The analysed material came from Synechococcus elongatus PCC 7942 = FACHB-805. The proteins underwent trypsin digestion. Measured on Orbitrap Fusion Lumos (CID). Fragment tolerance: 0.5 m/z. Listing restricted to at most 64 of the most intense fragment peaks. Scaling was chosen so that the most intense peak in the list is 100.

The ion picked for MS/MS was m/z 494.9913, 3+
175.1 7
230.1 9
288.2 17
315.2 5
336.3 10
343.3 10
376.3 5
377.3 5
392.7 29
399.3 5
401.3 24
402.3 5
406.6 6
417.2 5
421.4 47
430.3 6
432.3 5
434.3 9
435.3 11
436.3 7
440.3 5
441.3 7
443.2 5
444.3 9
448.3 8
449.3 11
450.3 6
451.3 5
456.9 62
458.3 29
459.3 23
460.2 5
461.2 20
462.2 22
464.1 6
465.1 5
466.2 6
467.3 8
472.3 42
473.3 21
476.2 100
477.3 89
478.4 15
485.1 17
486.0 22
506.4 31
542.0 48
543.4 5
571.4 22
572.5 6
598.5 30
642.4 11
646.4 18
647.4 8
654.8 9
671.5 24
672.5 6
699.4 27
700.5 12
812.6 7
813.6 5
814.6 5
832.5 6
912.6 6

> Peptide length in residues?
12 residues.

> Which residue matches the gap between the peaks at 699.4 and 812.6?
The residue mass of leucine or isoleucine (L/I) is 113.1, which matches the gap of 113.2.

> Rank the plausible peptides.
1) [+229.1629]-SLLQLGAVALIR [99%]

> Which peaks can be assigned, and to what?
456.9: b7++, 542.0: b9++, 421.4: b6++, 472.3: y4, 506.4: b8++, 598.5: b10++, 392.7: b5++, 699.4: y7, 401.3: y3, 671.5: b4, 571.4: y5, 288.2: y2, 700.5: y7 isotope, 642.4: y6, 654.8: b11++, 812.6: y8, 175.1: y1, 672.5: b4 isotope, 912.6: b7, 430.3: b2, 572.5: y5 isotope, 543.4: b3, 813.6: y8 isotope

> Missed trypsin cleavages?
None were missed.

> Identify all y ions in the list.
y1, y2, y3, y4, y5, y6, y7 and y8.

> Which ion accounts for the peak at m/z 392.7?
m/z 392.7 corresponds to b5++, i.e. the first 5 residues (SLLQL), charge 2+.